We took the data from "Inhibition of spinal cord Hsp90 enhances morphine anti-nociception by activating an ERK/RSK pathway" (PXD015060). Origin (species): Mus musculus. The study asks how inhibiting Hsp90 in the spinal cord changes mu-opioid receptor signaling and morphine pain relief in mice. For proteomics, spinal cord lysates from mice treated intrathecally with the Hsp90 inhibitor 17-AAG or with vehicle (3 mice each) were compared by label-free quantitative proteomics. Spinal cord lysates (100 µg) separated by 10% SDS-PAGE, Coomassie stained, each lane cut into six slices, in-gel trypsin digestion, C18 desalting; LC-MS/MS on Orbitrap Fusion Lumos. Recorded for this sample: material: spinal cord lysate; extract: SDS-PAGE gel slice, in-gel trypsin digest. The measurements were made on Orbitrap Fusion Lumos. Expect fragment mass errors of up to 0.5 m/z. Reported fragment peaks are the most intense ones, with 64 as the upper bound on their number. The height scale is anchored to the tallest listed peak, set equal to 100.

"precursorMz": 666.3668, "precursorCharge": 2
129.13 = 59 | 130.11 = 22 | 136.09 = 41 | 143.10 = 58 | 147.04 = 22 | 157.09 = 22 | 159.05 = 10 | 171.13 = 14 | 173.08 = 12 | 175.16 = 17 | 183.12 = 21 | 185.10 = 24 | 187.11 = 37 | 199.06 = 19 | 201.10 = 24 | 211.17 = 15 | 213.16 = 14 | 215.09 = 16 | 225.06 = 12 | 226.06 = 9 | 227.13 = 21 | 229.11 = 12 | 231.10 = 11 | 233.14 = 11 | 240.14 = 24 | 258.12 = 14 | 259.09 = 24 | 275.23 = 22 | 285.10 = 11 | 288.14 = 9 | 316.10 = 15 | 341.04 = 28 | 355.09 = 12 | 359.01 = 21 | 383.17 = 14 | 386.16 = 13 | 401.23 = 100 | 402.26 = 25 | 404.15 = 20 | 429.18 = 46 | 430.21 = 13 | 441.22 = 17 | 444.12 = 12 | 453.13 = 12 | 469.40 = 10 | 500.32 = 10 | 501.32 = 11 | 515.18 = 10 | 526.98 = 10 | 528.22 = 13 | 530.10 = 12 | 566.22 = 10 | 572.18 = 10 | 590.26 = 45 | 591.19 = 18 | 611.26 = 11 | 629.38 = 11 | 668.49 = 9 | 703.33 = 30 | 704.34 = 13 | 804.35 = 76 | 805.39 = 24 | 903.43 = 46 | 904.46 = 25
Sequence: [-17.0265]-QFGIVTIGEEKK
How sure: 0.99
Chemical formula: C61H98N14O19
Monoisotopic mass: 1330.7133 Da
Explained intensity: 48%
Protein's organism: Mus musculus
Precursor neutral mass: 1330.719 Da
What each peak is:
- y1, 147.04
- y2, 275.23
- y3, 404.15
- y5, 590.26
- y6, 703.33
- y7, 804.35
- y8, 903.43
- b2, 259.09
- b3, 316.10
- b4, 429.18
- b5, 528.22
- y1-H2O, 129.13
- y2-NH3, 258.12
- y3-H2O, 386.16
- b6-H2O, 611.26
- a2, 231.10
- a3, 288.14
- a4, 401.23
- b4 isotope, 430.21
- y5 isotope, 591.19
- y6 isotope, 704.34
- y7 isotope, 805.39
- y8 isotope, 904.46